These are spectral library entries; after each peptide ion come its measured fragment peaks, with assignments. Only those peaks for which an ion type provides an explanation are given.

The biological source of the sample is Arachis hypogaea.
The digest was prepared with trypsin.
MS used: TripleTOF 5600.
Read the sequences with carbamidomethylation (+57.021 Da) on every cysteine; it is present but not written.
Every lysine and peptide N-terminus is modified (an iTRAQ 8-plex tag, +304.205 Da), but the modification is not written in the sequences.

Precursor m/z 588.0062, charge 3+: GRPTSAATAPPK
1089.637/100 <a9>
473.269/52 <b7^2>
645.431/52 <y3>
1046.596/46 <b8>
1117.614/43 <b9>
874.508/39 <b6>
1028.574/32 <b8-H2O>
548.374/31 <y2>
451.328/28 <y1>
501.320/22 <b2-NH3>
362.227/21 <b1>
550.313/21 <b9-H2O^2>
857.489/18 <b6-NH3>
514.804/18 <b8-H2O^2>
870.504/17 <y6-H2O>
Certainty: 99%

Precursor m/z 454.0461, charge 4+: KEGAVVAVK
451.322/100 <y1>
994.595/99 <b4>
1093.681/83 <b5>
966.600/68 <a4>
1192.743/51 <b6>
305.209/42 <whole tag>
621.417/40 <y3>
866.540/32 <b2>
533.346/31 <y2-NH3>
737.522/30 <b1>
538.347/21 <b5-H2O^2>
550.377/18 <y2>
1263.768/17 <b7>
923.583/13 <b3>
Certainty: 99%

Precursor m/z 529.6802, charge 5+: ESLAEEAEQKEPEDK
521.277/100 <b2>
434.256/64 <b1>
634.367/61 <b3>
792.447/52 <y4>
305.213/50 <whole tag>
451.324/45 <y1>
834.436/38 <b5>
102.055/30 <imm E>
705.399/29 <b4>
503.288/28 <b2-H2O>
695.398/23 <y3>
566.359/23 <y2>
616.360/19 <b3-H2O>
677.377/19 <y6^2>
493.300/17 <a2>
963.468/17 <b6>
396.719/15 <y4^2>
101.069/14 <imm Q>
606.381/14 <a3>
342.131/14 <int. PED>
819.452/13 <int. EQKE>
Certainty: 99%